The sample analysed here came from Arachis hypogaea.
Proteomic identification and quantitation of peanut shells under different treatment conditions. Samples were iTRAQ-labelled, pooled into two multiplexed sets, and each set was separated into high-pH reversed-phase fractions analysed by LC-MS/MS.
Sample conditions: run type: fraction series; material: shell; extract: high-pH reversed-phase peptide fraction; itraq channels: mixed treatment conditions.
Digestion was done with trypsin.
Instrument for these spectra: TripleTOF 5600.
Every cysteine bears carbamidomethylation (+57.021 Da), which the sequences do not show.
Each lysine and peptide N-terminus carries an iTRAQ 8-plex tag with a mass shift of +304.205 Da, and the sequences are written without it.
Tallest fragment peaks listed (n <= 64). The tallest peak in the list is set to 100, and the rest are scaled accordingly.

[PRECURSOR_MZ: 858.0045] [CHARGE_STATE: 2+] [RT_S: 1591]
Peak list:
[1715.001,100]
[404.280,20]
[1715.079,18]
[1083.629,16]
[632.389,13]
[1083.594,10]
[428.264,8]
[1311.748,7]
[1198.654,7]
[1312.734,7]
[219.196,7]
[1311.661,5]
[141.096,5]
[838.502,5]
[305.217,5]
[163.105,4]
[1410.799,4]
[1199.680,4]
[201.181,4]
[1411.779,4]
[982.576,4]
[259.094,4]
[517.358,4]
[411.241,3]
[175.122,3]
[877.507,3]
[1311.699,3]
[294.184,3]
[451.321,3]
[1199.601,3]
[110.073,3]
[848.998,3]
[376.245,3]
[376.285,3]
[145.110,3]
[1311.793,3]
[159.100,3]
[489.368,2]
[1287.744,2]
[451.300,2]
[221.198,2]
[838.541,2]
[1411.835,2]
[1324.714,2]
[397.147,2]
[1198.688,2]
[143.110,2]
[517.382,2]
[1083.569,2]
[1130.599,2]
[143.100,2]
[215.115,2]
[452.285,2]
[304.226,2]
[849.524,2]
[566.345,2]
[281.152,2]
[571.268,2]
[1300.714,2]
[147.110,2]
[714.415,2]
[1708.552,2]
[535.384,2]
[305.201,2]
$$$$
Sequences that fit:
1. VLN[+0.9840]TGSPITVPVGR (very high)
Modifications: deamidation on N3; Calculated mass: 1713.9932 Da; Precursor error: +0.7 ppm; Bonds covered: 7 of 13; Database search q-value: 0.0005; Residues whose order the peaks leave open: G5-S6, P7-V10, P11-G13
Identified fragments: y1 at 175.122, y2-NH3 at 215.115, cleaved tag at 305.217, a1 at 376.285, b1 at 404.280, y4-NH3 at 411.241, y4 at 428.264, a2 at 489.368, b2 at 517.358, b3 at 632.389, y8 at 838.502, p-H2O 2+ at 848.998, b6 at 877.507, y10 at 982.576, y11 at 1083.629, y12 at 1198.654, b10 at 1287.744, y13 at 1311.748, p at 1715.001